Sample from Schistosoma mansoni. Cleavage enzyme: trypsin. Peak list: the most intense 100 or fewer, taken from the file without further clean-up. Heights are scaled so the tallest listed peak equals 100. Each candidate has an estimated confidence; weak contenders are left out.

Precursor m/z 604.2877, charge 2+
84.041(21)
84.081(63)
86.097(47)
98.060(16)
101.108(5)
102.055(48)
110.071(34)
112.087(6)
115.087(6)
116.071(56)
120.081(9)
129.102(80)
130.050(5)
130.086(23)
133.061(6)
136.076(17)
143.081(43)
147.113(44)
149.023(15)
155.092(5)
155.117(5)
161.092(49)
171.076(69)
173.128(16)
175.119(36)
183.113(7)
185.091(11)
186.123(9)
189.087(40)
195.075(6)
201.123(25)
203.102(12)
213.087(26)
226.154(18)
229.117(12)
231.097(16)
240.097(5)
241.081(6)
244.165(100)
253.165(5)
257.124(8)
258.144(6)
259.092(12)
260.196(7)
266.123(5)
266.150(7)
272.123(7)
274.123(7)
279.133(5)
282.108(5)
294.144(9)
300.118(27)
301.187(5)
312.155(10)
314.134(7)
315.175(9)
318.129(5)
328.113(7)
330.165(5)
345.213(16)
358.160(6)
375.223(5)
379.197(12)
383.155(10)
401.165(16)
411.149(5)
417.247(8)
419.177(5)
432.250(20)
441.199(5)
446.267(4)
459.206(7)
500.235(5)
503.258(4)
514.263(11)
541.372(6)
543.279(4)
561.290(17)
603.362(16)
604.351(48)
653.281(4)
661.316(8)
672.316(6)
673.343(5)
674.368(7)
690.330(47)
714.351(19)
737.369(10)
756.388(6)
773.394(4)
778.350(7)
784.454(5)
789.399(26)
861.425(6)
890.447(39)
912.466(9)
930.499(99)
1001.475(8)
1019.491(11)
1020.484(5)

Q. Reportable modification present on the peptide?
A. The answer is no.

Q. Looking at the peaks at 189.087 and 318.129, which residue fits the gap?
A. Peak-to-peak difference 129.042; matches glutamate (E), residue mass 129.043.

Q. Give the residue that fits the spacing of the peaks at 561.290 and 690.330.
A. The gap comes to 129.040. The residue that fits is glutamate (E), residue mass 129.043.

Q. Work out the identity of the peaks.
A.
* 147.113 = y_1
* 244.165 = y_2
* 345.213 = y_3
* 432.250 = y_4
* 561.290 = y_5
* 690.330 = y_6
* 789.399 = y_7
* 890.447 = y_8
* 1019.491 = y_9
* 189.087 = b_2
* 318.129 = b_3
* 419.177 = b_4
* 129.102 = y_1-18
* 130.086 = y_1-17
* 226.154 = y_2-18
* 543.279 = y_5-18
* 672.316 = y_6-18
* 1001.475 = y_9-18
* 171.076 = b_2-18
* 300.118 = b_3-18
* 401.165 = b_4-18
* 500.235 = b_5-18
* 161.092 = a_2
* 312.155 = int(ETV-18)
* 330.165 = int(ETV)
* 358.160 = int(VEE)
* 459.206 = int(ETVE)
* 84.081 = imm K-17
* 101.108 = imm K
* 102.055 = imm E

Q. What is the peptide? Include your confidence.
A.
* STETVEESTPK (prob. 99%)

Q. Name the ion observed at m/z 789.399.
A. What appears at m/z 789.399 is y_7, namely the last 7 residues (VEESTPK), charge 1+.

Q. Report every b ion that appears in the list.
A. b2, b3 and b4.

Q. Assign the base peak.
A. The peak at m/z 244.165 comes from y_2, that is, the last 2 residues (PK), charge 1+.